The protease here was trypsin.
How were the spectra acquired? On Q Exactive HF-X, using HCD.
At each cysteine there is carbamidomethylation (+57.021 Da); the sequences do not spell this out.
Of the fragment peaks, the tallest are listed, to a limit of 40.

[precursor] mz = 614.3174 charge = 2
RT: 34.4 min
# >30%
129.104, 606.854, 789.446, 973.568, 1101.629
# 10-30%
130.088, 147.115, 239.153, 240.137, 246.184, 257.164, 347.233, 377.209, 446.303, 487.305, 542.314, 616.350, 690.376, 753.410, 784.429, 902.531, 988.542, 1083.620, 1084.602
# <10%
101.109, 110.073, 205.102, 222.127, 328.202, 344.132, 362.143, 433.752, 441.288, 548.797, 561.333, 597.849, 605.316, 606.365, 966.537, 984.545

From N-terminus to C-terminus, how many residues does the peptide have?
Residues: 11.

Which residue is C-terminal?
Arginine, written R.

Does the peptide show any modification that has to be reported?
None.

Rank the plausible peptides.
{"MTELHEIAGAR": "confident, 99%"}

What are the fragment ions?
mz,ion
110.073,imm(H)
205.102,a(2)
344.132,b(3)-H2O
362.143,b(3)
377.209,y(7)++
433.752,y(8)++
487.305,y(5)
548.797,y(10)++
605.316,prec-H2O++
616.350,y(6)
753.410,y(7)

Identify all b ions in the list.
b3.

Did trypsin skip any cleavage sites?
No missed cleavages.

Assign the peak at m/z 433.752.
m/z 433.752: y(8)++, the last 8 residues (LHEIAGAR), charge 2+.